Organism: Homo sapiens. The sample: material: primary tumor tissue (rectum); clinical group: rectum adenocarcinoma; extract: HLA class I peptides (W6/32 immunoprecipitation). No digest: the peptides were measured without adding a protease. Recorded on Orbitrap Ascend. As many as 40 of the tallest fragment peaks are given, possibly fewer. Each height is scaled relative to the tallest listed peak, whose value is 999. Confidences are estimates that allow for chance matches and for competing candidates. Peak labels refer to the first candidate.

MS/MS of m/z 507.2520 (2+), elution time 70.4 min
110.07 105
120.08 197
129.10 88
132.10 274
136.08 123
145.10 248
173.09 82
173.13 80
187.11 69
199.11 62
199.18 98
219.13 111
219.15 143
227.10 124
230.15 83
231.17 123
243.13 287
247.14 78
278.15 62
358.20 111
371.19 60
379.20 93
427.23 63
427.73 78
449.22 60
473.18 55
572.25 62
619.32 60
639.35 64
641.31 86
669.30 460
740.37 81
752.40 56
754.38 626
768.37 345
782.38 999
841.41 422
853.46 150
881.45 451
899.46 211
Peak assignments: y2 +KM at 278.15 | y3 +T at 379.20 | y5 +FI at 639.35 | y6 +D at 754.38 | y7 +S at 841.41 | b2 +TA at 173.09 | a2 at 145.10 | F immonium at 120.08
Suggested sequence: TASDFITKM [99%]
Formula: C44H72N10O15S | Calculated monoisotopic mass: 1012.4899 Da | Precursor error: -0.5 ppm | Matched intensity: 26% | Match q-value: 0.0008 | Taxon: Homo sapiens | Neutral mass: 1012.489 Da
Likely also present: IPVHDGYVL (2+), giving y1 at 132.10 | y2 at 231.17 | b6 at 619.32 | b7 at 782.38 | b8 at 881.45 | y8 at 899.46